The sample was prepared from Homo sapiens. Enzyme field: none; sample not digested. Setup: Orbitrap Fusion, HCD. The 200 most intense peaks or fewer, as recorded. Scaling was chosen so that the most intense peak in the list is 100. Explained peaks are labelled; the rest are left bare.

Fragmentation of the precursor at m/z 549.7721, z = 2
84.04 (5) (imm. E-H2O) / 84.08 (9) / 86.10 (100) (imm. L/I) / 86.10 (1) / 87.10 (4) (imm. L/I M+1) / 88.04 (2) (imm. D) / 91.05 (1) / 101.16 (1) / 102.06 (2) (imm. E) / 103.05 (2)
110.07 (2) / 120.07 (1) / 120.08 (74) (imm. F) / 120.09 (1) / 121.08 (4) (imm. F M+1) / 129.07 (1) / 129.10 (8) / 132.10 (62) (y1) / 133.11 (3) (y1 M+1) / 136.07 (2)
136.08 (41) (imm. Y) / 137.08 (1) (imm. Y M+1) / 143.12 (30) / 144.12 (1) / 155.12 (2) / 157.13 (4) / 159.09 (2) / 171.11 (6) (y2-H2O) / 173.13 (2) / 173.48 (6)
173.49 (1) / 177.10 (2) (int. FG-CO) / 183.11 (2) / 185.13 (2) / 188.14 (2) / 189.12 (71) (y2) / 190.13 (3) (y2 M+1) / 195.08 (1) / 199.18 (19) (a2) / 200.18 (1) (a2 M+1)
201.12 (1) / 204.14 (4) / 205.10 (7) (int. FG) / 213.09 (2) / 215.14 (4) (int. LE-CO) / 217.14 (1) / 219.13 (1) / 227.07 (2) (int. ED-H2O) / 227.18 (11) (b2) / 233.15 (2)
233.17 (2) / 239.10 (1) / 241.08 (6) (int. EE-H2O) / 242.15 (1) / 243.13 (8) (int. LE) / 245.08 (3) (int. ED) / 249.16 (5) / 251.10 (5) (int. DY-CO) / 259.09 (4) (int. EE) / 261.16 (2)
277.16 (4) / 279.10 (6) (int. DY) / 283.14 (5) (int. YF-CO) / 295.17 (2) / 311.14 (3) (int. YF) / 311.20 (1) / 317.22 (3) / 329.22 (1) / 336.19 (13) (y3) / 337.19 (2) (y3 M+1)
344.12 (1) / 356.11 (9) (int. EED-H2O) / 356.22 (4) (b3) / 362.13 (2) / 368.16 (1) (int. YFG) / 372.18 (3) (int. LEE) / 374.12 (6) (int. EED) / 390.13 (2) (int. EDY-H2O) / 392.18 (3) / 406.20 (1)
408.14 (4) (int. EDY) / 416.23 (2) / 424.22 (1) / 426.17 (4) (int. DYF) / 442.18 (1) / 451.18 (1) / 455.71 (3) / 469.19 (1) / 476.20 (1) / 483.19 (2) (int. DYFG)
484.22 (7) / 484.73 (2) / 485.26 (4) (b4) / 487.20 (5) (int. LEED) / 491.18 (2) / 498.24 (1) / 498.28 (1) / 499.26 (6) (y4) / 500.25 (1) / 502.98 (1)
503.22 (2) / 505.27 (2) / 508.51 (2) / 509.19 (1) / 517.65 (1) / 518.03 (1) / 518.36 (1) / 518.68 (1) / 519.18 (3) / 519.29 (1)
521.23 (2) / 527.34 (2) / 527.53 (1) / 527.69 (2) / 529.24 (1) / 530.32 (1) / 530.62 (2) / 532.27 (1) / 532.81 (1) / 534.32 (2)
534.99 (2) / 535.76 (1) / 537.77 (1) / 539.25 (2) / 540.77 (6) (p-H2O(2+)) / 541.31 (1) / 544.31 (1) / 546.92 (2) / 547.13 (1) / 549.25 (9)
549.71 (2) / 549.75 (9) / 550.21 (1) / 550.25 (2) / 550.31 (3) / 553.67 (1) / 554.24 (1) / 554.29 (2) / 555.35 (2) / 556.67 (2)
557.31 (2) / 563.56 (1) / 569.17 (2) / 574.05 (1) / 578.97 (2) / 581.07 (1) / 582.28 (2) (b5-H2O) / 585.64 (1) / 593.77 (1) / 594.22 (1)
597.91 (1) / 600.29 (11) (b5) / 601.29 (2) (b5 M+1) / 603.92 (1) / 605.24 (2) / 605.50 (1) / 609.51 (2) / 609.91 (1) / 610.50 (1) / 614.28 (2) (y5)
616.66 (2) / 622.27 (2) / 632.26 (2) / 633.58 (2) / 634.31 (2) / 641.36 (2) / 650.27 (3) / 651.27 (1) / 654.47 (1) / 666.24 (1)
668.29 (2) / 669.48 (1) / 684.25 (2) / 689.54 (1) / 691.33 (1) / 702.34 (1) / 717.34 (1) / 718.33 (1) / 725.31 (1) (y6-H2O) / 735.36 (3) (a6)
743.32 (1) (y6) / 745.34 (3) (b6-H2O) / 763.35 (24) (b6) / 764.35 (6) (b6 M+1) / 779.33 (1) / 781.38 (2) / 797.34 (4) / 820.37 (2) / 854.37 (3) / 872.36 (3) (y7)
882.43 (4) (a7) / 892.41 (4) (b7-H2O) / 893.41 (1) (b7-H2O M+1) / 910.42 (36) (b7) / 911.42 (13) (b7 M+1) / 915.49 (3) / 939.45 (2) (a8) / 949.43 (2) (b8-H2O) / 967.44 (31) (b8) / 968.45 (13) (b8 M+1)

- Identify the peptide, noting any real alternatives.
  LLEEDYFGL, probability 99%

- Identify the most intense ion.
  The m/z 86.10 peak is imm. L/I, meaning the immonium ion of leucine or isoleucine.

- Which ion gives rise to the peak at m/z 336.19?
  The ion y3 gives the peak at m/z 336.19; it corresponds to the last 3 residues (FGL), charge 1+.

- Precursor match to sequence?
  m/z calculated: 549.7713. Resulting error: +1.4 ppm.

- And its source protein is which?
  Protein 4.1 (EPB41, P11171), residues 245 to 253.